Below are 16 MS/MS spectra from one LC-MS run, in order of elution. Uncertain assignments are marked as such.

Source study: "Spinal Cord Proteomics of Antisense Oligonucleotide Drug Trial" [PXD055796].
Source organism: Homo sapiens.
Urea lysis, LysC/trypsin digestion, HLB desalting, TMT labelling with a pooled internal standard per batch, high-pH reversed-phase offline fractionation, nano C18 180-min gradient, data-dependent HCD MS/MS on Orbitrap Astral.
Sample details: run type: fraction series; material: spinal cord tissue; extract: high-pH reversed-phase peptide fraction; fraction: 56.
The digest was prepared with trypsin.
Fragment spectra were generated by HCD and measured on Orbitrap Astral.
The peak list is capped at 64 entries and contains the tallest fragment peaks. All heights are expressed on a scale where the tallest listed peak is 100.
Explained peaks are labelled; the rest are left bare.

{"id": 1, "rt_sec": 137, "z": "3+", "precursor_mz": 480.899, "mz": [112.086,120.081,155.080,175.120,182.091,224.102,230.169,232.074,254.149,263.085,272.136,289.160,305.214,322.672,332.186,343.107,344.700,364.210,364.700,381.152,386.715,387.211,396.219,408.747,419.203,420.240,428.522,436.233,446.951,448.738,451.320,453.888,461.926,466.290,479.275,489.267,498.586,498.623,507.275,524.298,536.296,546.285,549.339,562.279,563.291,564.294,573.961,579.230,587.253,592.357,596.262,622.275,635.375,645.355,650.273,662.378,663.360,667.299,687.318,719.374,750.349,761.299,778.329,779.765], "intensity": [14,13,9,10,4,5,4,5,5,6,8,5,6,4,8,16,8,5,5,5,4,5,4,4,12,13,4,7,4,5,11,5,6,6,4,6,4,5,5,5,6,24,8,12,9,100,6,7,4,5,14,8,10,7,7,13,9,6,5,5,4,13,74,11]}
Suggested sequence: no peptide assigned

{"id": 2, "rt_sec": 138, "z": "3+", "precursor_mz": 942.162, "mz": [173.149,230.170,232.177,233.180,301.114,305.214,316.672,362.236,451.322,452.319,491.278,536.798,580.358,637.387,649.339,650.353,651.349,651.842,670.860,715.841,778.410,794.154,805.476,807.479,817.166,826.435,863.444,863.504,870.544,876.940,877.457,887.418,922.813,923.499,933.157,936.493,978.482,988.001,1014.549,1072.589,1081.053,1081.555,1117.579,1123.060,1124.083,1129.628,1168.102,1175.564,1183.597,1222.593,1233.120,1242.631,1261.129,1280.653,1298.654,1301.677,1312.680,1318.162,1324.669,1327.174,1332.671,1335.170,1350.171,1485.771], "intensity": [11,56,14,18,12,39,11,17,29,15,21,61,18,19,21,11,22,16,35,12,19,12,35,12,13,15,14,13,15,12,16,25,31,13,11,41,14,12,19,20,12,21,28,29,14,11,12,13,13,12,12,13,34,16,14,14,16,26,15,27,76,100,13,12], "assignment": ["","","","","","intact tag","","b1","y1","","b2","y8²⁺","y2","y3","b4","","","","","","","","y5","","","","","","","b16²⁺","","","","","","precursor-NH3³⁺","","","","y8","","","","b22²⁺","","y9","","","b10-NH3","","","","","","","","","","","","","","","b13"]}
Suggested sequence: [TMTpro]-GETGPAGRP[Oxidation]GEVGPP[Oxidation]GPP[Oxidation]GPAGEK[TMTpro] (speculative)

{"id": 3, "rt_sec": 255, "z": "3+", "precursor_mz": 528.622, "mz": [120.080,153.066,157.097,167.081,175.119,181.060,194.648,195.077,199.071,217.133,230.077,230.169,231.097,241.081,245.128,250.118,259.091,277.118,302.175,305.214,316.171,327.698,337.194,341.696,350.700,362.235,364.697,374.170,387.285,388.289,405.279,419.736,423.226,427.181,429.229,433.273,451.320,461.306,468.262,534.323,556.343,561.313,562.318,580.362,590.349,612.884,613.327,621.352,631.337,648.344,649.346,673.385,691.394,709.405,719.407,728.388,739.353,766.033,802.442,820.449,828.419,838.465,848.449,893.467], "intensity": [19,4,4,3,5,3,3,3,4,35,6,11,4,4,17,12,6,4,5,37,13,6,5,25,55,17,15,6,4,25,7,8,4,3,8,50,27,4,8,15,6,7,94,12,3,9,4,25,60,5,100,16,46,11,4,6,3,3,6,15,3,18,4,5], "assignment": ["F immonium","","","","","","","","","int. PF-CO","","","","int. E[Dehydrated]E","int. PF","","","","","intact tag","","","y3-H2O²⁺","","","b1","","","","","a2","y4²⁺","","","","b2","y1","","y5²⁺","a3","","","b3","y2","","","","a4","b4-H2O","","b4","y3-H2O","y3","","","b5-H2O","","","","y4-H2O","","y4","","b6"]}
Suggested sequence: [TMTpro]-GAESPFE[Dehydrated]EK[TMTpro] (good)

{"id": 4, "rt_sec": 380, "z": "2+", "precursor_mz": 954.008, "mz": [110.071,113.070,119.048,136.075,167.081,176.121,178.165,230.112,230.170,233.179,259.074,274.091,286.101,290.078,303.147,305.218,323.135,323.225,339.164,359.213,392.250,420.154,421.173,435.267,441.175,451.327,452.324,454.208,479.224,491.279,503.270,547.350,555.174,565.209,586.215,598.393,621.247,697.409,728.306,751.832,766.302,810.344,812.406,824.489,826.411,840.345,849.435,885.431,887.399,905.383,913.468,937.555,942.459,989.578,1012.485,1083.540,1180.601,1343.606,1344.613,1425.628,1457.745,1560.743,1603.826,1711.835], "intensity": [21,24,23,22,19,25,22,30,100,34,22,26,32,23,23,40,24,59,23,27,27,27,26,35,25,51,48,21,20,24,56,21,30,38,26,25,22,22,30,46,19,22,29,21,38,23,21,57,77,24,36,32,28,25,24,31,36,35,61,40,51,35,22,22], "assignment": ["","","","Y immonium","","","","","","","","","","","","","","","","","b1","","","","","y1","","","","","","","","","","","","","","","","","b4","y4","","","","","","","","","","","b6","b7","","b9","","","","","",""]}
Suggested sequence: [TMTpro]-SYQEEAAMELK[TMTpro] (fair)

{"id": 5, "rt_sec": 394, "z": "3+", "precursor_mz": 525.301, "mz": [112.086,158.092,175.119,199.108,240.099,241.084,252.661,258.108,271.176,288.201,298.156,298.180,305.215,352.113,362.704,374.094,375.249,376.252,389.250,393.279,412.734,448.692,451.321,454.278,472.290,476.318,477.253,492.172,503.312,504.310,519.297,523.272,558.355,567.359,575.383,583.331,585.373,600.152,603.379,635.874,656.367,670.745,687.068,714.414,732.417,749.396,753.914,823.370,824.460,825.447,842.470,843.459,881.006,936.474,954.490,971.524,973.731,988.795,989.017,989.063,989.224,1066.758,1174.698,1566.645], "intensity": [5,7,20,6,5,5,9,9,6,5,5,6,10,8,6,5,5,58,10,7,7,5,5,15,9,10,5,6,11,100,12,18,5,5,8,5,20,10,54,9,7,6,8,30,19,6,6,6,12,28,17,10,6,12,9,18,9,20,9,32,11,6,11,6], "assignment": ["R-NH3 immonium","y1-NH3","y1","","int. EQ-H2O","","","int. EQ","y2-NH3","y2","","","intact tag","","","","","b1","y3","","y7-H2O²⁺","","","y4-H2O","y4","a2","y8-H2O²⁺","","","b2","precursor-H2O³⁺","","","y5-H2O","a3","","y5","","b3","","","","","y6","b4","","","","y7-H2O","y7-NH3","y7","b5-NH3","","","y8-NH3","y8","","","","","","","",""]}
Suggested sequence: [TMTpro]-AQVEQELT[Dehydrated]TLR (good); alternatively [TMTpro]-AQVEQELTT[Dehydrated]LR (speculative)

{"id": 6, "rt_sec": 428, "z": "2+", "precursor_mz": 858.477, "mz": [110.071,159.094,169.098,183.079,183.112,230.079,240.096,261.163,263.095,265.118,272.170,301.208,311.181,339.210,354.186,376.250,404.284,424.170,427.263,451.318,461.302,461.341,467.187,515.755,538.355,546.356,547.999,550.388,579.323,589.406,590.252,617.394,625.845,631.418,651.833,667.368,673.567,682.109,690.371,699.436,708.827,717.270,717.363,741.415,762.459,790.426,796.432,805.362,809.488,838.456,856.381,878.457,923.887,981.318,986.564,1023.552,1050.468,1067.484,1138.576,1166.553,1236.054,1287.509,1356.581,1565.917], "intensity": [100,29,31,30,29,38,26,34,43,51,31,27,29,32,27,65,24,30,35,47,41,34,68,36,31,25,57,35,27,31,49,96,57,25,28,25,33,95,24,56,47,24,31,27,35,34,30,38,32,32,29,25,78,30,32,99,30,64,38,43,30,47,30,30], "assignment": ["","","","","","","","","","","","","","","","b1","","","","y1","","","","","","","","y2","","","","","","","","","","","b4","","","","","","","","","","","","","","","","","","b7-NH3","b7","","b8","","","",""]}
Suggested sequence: [TMTpro]-AQDAFDDVVK[TMTpro] (fair)

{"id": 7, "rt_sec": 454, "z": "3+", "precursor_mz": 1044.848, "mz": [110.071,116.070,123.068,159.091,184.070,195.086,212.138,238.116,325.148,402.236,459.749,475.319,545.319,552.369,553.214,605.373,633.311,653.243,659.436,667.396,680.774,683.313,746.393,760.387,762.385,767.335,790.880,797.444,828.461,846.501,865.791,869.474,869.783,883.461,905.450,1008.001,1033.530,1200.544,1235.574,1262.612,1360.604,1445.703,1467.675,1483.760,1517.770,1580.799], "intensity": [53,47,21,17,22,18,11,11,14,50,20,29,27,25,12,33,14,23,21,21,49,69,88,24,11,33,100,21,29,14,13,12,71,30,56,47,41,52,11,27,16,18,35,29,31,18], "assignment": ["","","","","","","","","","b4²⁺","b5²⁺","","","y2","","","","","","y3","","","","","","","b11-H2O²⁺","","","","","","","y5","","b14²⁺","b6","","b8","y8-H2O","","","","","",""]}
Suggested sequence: [TMTpro]-LNRDDDSDLYSPRYSFSEDTK[TMTpro] via the M+1 peak (fair)

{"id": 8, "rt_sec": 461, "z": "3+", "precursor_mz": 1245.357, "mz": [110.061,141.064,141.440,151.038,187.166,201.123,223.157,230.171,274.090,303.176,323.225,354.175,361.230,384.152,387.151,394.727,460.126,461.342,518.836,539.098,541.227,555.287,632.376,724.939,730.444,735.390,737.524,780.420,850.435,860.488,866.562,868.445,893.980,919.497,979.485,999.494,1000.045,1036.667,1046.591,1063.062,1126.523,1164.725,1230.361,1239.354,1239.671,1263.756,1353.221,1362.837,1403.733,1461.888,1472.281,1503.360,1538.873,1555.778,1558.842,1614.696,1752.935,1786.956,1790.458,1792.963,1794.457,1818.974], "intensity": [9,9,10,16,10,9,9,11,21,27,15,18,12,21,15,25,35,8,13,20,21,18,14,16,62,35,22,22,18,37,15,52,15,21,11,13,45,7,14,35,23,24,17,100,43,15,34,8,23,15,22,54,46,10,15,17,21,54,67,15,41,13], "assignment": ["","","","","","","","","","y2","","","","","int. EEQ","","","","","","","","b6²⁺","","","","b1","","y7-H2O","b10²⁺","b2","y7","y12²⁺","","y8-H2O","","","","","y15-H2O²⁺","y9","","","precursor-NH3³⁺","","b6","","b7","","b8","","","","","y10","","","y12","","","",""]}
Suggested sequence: [TMTpro]-K[TMTpro]EPTQAVVEEQVLDK[TMTpro]EEPLPEEQR via the M+1 peak (good)

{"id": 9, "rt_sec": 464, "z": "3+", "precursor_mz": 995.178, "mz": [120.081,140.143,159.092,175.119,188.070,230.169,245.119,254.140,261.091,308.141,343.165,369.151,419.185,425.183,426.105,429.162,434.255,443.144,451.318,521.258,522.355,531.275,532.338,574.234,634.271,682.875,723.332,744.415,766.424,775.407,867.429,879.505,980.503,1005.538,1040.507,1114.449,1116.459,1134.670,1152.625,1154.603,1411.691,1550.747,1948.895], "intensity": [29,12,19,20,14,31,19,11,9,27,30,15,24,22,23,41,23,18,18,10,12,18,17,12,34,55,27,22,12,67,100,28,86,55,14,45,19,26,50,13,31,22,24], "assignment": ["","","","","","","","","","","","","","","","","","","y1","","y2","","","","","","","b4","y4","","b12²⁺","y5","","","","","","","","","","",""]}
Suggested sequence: [TMTpro]-DPVQC[Carbamidomethyl]SRDVVIC[Carbamidomethyl]PDASLEDAK[TMTpro] via the M+1 peak (good)

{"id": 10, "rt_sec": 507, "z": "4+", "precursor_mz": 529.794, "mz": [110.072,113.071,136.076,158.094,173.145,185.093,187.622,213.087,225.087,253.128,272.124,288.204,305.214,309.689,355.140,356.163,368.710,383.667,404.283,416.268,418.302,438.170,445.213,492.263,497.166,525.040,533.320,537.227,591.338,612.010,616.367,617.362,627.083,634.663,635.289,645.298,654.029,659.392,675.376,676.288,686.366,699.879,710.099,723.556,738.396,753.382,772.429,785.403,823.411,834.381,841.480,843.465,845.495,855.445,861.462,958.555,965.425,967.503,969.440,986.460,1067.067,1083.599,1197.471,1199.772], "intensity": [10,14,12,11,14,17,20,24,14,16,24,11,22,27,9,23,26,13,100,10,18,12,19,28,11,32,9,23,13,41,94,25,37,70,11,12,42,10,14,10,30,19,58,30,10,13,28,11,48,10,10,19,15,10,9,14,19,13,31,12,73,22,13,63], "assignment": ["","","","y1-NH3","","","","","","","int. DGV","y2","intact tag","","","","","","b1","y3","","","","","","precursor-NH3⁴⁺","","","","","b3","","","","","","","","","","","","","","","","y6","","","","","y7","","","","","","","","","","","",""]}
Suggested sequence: [TMTpro]-VPDVQ[Deamidated]DGVRANELQLR via the M+2 peak (tentative); alternatively [TMTpro]-VPDVQDGVRANELQLR via the M+3 peak (speculative)

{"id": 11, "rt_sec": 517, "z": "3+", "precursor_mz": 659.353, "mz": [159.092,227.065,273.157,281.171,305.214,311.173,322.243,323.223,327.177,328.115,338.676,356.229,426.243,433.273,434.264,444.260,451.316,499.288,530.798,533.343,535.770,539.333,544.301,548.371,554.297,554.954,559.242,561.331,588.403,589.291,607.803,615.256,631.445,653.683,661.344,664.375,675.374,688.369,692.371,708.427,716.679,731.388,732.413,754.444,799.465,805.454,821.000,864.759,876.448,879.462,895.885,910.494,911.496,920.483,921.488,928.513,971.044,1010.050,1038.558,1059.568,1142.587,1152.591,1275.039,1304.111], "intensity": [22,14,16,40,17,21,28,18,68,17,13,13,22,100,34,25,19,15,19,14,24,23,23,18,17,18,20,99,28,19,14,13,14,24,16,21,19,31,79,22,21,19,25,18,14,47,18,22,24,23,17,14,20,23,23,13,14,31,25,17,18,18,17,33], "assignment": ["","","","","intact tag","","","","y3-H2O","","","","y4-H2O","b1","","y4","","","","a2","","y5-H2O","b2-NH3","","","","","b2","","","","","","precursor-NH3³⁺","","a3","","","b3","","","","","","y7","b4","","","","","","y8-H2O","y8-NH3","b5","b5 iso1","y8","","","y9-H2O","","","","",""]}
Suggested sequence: [TMTpro]-QQMLDQEELLVST[Dehydrated]R (tentative); alternatively [TMTpro]-QQMLDQEELLVS[Dehydrated]TR (speculative)

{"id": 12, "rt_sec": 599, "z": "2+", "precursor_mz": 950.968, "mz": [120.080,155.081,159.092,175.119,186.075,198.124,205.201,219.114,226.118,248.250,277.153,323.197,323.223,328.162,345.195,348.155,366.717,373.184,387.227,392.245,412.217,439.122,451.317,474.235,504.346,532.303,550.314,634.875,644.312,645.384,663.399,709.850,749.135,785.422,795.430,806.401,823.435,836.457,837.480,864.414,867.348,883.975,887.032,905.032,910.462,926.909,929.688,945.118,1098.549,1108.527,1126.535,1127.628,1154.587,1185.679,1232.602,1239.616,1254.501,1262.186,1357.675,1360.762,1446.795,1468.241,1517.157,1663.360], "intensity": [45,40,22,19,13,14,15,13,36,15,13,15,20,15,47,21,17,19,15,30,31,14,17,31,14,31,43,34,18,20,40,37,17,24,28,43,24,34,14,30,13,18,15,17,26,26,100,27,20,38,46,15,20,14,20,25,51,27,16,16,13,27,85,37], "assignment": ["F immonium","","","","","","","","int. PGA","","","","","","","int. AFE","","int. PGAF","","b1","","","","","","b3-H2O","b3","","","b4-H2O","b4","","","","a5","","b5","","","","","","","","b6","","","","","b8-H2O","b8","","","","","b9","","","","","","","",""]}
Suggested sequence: [TMTpro]-SGTIC[Carbamidomethyl]SSELPGAFEAA (good)

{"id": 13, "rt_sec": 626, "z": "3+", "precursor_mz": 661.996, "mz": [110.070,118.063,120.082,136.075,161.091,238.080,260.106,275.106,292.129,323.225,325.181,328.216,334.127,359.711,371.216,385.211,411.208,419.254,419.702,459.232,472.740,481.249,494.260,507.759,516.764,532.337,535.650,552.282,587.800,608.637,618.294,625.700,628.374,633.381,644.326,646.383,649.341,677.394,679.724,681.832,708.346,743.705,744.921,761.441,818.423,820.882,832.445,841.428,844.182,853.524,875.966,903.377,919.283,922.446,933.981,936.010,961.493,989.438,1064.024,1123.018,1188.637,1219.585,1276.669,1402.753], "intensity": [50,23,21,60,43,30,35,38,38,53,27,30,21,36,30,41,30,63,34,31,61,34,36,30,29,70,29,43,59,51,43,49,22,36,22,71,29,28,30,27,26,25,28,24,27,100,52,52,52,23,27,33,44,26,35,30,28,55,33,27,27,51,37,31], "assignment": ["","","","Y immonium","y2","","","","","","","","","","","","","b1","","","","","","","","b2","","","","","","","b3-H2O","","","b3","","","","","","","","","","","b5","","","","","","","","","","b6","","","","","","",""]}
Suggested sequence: [TMTpro]-NINADEAAAMGAVYQAA (good)

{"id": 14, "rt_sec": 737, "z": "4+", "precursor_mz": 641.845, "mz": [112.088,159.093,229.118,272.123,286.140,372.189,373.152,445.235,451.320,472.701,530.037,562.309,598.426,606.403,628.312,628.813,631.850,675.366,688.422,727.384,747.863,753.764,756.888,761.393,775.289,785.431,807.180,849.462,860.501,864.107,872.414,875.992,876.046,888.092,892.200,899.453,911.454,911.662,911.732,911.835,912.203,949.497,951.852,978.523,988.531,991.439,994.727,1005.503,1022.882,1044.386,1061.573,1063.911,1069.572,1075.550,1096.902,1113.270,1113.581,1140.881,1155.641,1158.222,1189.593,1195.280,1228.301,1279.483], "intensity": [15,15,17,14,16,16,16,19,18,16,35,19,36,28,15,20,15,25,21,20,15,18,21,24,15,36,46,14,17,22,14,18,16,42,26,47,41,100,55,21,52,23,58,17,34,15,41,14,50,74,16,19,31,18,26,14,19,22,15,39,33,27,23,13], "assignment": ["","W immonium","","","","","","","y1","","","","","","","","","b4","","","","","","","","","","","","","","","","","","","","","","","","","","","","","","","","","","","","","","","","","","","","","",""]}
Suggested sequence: [TMTpro]-SPGELAWDAAEEAEVPGVK[TMTpro] via the M+1 peak (tentative)

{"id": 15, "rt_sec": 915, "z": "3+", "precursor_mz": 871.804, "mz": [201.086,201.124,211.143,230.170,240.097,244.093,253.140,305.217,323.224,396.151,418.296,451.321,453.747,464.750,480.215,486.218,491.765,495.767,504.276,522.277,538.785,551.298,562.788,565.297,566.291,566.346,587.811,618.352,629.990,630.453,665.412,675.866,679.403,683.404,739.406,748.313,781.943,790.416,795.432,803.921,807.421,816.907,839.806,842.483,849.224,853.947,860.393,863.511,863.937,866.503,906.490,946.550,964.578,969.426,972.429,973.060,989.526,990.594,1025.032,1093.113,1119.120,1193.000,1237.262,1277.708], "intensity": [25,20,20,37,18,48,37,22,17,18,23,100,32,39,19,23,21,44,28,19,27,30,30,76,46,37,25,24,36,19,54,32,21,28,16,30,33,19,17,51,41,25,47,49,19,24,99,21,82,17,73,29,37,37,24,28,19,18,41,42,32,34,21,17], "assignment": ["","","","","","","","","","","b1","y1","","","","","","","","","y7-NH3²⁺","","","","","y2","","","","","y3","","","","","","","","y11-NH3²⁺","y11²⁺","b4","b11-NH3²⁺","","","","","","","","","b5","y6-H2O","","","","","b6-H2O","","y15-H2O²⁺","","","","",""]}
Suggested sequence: [TMTpro]-LEEMVTRLDQ[Deamidated]EVAEVDK[TMTpro] (tentative); alternatively [TMTpro]-LEEMVTRLDQEVAEVDK[TMTpro] via the M+1 peak (speculative)

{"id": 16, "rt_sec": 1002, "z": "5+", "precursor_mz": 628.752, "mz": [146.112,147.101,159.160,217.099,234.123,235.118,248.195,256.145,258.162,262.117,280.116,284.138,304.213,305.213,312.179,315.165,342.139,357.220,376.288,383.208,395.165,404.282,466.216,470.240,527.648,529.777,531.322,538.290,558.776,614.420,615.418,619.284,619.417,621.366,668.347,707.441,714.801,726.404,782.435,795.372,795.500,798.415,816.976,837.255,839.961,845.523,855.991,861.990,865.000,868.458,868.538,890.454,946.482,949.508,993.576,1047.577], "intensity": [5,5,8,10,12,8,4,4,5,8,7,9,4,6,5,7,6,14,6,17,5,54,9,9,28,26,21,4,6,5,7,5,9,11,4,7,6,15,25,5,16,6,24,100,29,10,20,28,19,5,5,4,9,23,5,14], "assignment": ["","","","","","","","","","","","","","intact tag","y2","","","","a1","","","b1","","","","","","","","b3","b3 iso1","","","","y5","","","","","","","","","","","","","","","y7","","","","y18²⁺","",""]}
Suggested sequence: [TMTpro]-VPIPWVSGTSASTPVFGGILSLINEHR via the M+1 peak (tentative)